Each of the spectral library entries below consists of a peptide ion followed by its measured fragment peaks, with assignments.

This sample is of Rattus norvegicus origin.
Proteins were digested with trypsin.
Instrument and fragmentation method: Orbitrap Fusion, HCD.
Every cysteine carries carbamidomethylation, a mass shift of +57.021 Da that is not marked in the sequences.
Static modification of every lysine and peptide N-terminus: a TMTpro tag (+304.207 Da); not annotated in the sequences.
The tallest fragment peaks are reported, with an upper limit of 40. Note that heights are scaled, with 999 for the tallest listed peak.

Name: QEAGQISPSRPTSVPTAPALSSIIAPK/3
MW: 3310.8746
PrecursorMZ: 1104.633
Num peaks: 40
169.098 46 internal-AP
173.500 108
230.170 103
233.181 34
282.182 42 internal-PAL
305.215 96 intact tag
388.288 45
433.273 92 b1+
451.320 150 y1+
548.373 999 y2+
562.316 83 b2+
619.410 288 y3+
633.353 50 b3+
636.404 34
679.871 36 b10++
732.494 120 y4+
818.432 78 b5+
822.938 49
858.475 51
871.970 69 b14++
872.472 112 b14++ M+1
931.515 60 b6+
971.022 51 b16++
971.522 102 b16++ M+1
993.042 49
998.035 36 b17-NH3++
1006.540 76 b17++
1007.040 178 b17++ M+1
1018.549 50 b7+
1090.584 55 b19++
1091.084 82 b19++ M+1
1147.626 51
1182.639 43
1191.143 53
1225.653 119 b22-NH3++
1234.156 33 b22++
1234.658 67 b22++ M+1
1282.195 52 b23-NH3++
1291.200 65
1347.741 51
Assignment confidence: 99%

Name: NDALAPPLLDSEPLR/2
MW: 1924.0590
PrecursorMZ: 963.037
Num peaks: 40
173.498 199
173.503 60
175.119 221 y1+
183.149 88 internal-PL-CO
211.144 91 internal-PL
230.170 200
233.180 92
305.215 165 intact tag
308.197 71 internal-PPL
368.229 243 y3-NH3+
376.252 61
385.256 479 y3+
391.262 57 a1+
419.258 180 b1+
421.281 77 internal-PPLL
451.320 175
534.285 609 b2+
536.308 153 internal-PPLLD
577.326 63 a3+
601.331 999 y5+
605.322 593 b3+
690.411 165 a4+
716.358 70 y6+
718.406 663 b4+
752.384 160
761.448 80 a5+
789.443 745 b5+
954.525 84 precursor-NH3++
1039.577 81 y9+
1119.607 114 y10-NH3+
1136.632 895 y10+
1207.669 239 y11+
1320.754 106 y12+
1391.791 436 y13+
1506.818 74 y14+
1763.931 71
1764.933 247
1767.948 82
1768.946 144
1769.951 173
Assignment confidence: 99%

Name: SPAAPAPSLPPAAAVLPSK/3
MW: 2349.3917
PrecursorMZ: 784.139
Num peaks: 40
167.082 65
169.097 74 internal-PA
230.170 68
240.135 69 internal-PAA
266.150 211 internal-PAP
280.166 86
305.215 67 intact tag
309.192 64
311.172 82 internal-AAPA
318.206 56 y3++
335.172 105
337.187 343 internal-PAAP
364.717 151
380.230 109
392.247 267 b1+
400.236 63
408.225 430 internal-PAAPA
451.320 206 y1+
479.298 110
507.293 276 internal-PPAAAV
538.353 115 y2+
560.337 209 b3+
592.382 49
603.379 129 a4+
620.377 126
627.891 174 y10++
630.371 49
631.374 705 b4+
634.403 49
635.405 999 y3+
748.489 228 y4+
757.438 48
799.464 391 b6+
847.557 58 y5+
965.538 63 b8-H2O+
983.549 101 b8+
1068.638 72 a9+
1078.621 93 b9-H2O+
1096.633 293 b9+
1254.774 50 y10+
Assignment confidence: 99%

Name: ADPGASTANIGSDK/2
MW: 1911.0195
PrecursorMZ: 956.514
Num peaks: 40
230.170 157
232.177 30
233.180 63
305.214 145 intact tag
348.257 75 a1+
376.252 206 b1+
388.288 48
451.320 310 y1+
468.278 61
490.275 35
491.278 999 b2+
566.347 70 y2+
582.251 39
596.336 35
599.278 31
645.352 41 b4+
653.378 71 y3+
688.395 35 a5+
710.400 273 y4+
712.362 45
716.389 78 b5+
724.395 32
803.421 32 b6+
823.484 83 y5+
904.469 28 b7+
937.526 76 y6+
947.510 28 precursor-H2O++
971.442 35
975.506 35 b8+
1008.564 54 y7+
1089.549 78 b9+
1109.611 36 y8+
1196.643 44 y9+
1202.632 44 b10+
1266.636 26
1404.731 25 y12-NH3+
1421.753 231 y12+
1751.885 43
1755.903 35
1756.905 43
Assignment confidence: 99%

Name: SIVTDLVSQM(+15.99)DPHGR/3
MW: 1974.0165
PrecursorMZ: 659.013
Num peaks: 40
175.119 68 y1+
201.123 40 internal-VT
216.098 51 internal-SQ
217.082 81 internal-TD
230.170 46
232.141 135 y2+
233.630 49 y4++
235.119 65 internal-PH
288.203 40
302.703 66
305.214 40 intact tag
344.222 132
353.227 54
369.199 50 y3+
392.247 143 b1+
401.735 54
449.226 50 y4-NH3+
451.320 62
466.252 999 y4+
472.206 34 y8++
477.336 48 a2+
487.320 39 b2-H2O+
505.331 522 b2+
581.279 57 y5+
604.399 280 b3+
634.348 43
664.316 58 y6-CH4SO+
687.437 37 b4-H2O+
705.447 59 b4+
728.315 72 y6+
792.375 44 y7-CH4SO+
819.472 37
820.474 835 b5+
856.373 34 y7+
879.407 320 y8-CH4SO+
903.490 44
933.558 199 b6+
943.405 164 y8+
978.475 75 y9-CH4SO+
1042.473 41 y9+
Assignment confidence: 99%

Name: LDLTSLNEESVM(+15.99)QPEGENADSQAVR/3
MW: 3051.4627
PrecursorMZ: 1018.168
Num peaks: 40
173.498 139
175.119 435 y1+
183.113 121
200.139 118
230.170 144
244.093 201 internal-NE
287.172 205
305.215 158 intact tag
392.247 135
399.738 328
408.743 310
418.299 313 b1+
451.320 160
465.285 238
533.326 604 b2+
560.315 999 y5+
560.337 167
595.833 291
646.410 370 b3+
675.342 249 y6+
746.380 162 y7+
747.458 503 b4+
783.364 128
803.437 768
816.479 339 b5-H2O+
834.489 464 b5+
860.422 214 y8+
929.563 170 b6-H2O+
947.573 320 b6+
991.155 267
991.488 619
997.163 231
1046.486 347 y10+
1061.617 230 b7+
1175.529 131 y11+
1190.659 171 b8+
1272.582 717 y12+
1319.702 121 b9+
1383.615 532 y13-NH3+
1466.651 216
Assignment confidence: 90%